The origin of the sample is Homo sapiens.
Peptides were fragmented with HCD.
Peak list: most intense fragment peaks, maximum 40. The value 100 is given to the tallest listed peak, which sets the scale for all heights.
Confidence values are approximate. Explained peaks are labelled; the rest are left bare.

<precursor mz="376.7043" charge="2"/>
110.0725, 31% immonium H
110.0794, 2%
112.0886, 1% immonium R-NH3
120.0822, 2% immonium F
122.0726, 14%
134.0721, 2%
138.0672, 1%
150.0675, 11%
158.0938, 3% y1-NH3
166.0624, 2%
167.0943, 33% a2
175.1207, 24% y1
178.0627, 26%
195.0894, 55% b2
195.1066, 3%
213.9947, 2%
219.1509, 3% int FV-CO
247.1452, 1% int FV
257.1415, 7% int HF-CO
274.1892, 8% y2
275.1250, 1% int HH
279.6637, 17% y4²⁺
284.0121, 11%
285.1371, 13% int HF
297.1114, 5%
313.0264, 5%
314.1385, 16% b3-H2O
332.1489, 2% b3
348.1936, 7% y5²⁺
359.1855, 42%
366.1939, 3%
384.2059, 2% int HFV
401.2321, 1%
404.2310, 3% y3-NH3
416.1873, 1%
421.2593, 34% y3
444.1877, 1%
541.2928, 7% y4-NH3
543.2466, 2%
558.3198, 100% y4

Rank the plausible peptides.
GHHFVR (confidence 98%)